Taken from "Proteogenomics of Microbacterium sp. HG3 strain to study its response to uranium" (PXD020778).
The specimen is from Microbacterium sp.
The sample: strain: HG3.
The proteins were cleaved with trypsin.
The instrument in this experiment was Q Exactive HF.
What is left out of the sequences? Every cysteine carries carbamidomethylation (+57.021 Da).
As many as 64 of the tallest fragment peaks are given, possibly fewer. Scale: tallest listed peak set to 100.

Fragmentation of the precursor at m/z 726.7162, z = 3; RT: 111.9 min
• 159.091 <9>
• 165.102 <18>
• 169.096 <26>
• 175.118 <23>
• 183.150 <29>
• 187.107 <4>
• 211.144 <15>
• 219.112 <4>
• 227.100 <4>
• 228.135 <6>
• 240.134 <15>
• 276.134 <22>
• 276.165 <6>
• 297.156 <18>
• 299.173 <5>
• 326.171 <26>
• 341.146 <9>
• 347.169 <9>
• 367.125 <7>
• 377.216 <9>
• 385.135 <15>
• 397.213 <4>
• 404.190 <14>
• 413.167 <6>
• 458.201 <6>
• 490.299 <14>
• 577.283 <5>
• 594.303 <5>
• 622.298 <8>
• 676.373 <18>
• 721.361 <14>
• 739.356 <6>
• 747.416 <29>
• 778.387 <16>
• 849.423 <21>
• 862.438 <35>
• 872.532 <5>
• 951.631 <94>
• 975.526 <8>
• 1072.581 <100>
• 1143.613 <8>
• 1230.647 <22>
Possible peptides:
#1 FQQFAVGAVSAPLDAWLTTR (99%)
Precursor mass error: -0.1 ppm | Intensity explained: 70% | Backbone bonds with an ion: 17 of 19 | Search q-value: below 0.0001 | Observed mass: 2177.127 Da
Peak labels:
• 159.091 <9> [imm(W)]
• 165.102 <18> [none]
• 169.096 <26> [int AP]
• 175.118 <23> [y1]
• 183.150 <29> [int PL-CO]
• 187.107 <4> [int VS]
• 211.144 <15> [int PL]
• 219.112 <4> [int FA]
• 227.100 <4> [none]
• 228.135 <6> [int AVG]
• 240.134 <15> [none]
• 276.134 <22> [b2]
• 276.165 <6> [y2]
• 297.156 <18> [none]
• 299.173 <5> [int AVGA]
• 326.171 <26> [int PLD]
• 341.146 <9> [none]
• 347.169 <9> [int QFA]
• 367.125 <7> [none]
• 377.216 <9> [y3]
• 385.135 <15> [none]
• 397.213 <4> [none]
• 404.190 <14> [b3]
• 413.167 <6> [none]
• 458.201 <6> [none]
• 490.299 <14> [y4]
• 577.283 <5> [none]
• 594.303 <5> [a5]
• 622.298 <8> [b5]
• 676.373 <18> [y5]
• 721.361 <14> [b6]
• 739.356 <6> [none]
• 747.416 <29> [y6]
• 778.387 <16> [b7]
• 849.423 <21> [b8]
• 862.438 <35> [y7]
• 872.532 <5> [none]
• 951.631 <94> [none]
• 975.526 <8> [y8]
• 1072.581 <100> [y9]
• 1143.613 <8> [y10]
• 1230.647 <22> [y11]